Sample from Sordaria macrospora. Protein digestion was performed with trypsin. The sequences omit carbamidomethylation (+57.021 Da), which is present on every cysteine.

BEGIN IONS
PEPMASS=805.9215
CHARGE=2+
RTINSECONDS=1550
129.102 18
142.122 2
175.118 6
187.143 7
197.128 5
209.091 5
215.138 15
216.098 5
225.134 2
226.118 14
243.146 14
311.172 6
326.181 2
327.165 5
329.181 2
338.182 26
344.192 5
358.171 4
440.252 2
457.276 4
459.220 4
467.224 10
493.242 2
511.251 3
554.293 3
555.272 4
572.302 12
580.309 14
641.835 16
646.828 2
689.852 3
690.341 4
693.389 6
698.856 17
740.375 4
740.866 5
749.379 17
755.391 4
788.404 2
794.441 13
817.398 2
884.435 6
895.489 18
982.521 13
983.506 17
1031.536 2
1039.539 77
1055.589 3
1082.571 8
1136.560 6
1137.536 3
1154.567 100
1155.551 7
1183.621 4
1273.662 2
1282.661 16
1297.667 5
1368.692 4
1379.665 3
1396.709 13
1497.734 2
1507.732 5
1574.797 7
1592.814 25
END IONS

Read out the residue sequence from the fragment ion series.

Given a precursor m/z of 805.9215 and a charge of 2+, the neutral mass equals 1609.828 Da.

The y series is read from the C-terminus and starts from water plus a proton (19.018):
y1 175.118: +156.100 = R
y2 338.182: +163.064 = Y
y3 467.224: +129.042 = E
y4 580.309: +113.085 = L/I
y5 693.389: +113.080 = L/I
y6 794.441: +101.052 = T
y7 895.489: +101.048 = T
y8 982.521: +87.032 = S
y9 1039.539: +57.018 = G
y10 1154.567: +115.028 = D
y11 1282.661: +128.094 = K
y12 1396.709: +114.048 = N
Subtracting the last y ion from MH+: 214.13 = tentatively L/I + T, order unknown

Take a proton (1.007) as the start and read the b series from the N-terminus:
b2 215.138: +214.131 = tentatively L/I + T, order unknown
b3 329.181: +114.043 = N
b4 457.276: +128.095 = K
b5 572.302: +115.026 = D
b 817.398: +245.096 = tentatively M + N, order unknown
b 1031.536: +214.138 = tentatively L/I + T, order unknown
b 1273.662: +242.126 = tentatively E + L/I, or K + N, order unknown
From the last b ion up to MH+ less water: 319.16 = tentatively R + Y, order unknown

That gives [214.131 Da]NKDGSTTLLEYR; these steps do not settle the rest. L is written for L/I.

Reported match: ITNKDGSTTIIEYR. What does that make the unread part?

The gap of 214.131 is IT, calculated 214.132.
Its calculated mass is 1609.831 Da, and the precursor gives 1609.828.

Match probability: 99%
Peak labels: 175.118 -> y1 | 338.182 -> y2 | 467.224 -> y3 | 580.309 -> y4 | 693.389 -> y5 | 794.441 -> y6 | 895.489 -> y7 | 982.521 -> y8 | 1039.539 -> y9 | 1154.567 -> y10 | 1282.661 -> y11 | 641.835 -> y11^2 | 1396.709 -> y12 | 698.856 -> y12^2 | 749.379 -> y13^2 | 215.138 -> b2 | 329.181 -> b3 | 457.276 -> b4 | 572.302 -> b5 | 817.398 -> b8 | 1031.536 -> b10 | 1273.662 -> b12 | 1136.560 -> y10-H2O | 1137.536 -> y10-NH3 | 1379.665 -> y12-NH3 | 689.852 -> y12-H2O^2 | 690.341 -> y12-NH3^2 | 740.375 -> y13-H2O^2 | 740.866 -> y13-NH3^2 | 197.128 -> b2-H2O | 311.172 -> b3-H2O | 440.252 -> b4-NH3 | 554.293 -> b5-H2O | 555.272 -> b5-NH3 | 187.143 -> a2 | 216.098 -> int(TN) | 243.146 -> int(NK) | 326.181 -> int(TNK-H2O) | 344.192 -> int(TNK) | 358.171 -> int(NKD) | 459.220 -> int(TNKD)
Apparently also in the isolation window: ELANTVVESETYKK (2+, m/z 805.92): 755.391 -> y6 | 884.435 -> y7 | 983.506 -> y8 | 1082.571 -> y9 | 1183.621 -> y10 | 1297.667 -> y11 | 1368.692 -> y12